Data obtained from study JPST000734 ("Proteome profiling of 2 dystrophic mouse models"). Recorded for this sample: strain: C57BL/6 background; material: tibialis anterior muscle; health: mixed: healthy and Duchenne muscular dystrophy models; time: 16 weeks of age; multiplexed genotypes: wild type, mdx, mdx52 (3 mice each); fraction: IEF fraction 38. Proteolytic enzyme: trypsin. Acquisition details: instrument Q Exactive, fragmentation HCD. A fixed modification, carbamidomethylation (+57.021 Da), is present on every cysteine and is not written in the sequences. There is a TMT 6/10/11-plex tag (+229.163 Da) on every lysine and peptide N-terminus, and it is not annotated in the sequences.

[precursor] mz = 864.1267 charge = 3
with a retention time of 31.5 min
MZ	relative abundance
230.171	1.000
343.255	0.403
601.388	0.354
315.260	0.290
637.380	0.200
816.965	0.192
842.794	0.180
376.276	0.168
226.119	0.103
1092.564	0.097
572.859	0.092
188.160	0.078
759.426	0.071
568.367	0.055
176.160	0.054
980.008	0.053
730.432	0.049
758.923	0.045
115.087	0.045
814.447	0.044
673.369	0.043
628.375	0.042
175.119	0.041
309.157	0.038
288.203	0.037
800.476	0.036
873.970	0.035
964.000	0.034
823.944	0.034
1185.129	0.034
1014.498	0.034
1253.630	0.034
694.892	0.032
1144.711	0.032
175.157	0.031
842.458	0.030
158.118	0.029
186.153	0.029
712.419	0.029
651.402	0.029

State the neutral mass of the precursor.
M = (m/z − 1.00728) × 3 = 2589.358 Da.

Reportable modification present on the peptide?
Yes, the peptide is modified: oxidation on M4.

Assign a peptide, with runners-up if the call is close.
LPQM(ox)ETEGADEGKEPQK (prob. 99%)

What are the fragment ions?
y1 = 376.276, y3 = 601.388, y4 = 730.432, y6 = 1144.711, y6²⁺ = 572.859, y7²⁺ = 637.380, y8²⁺ = 694.892, y10²⁺ = 758.923, y12²⁺ = 873.970, b1 = 343.255, b3 = 568.367, y4-H2O = 712.419, y7-H2O²⁺ = 628.375, b4-CH4SO = 651.402, b10-CH4SO = 1253.630, a1 = 315.260, precursor-CH4SO³⁺ = 842.794, int PQ = 226.119, int EGKE = 673.369, tag ion = 230.171, y10²⁺ M+1 = 759.426

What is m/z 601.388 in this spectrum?
The ion y3 gives the peak at m/z 601.388; it corresponds to the last 3 residues (PQK), charge 1+.

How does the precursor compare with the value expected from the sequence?
The calculated m/z comes out at 864.1261, for an error of +0.7 ppm.

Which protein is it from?
E3 ubiquitin-protein ligase UBR4 (Ubr4, A2AN08), residues 2594 to 2610.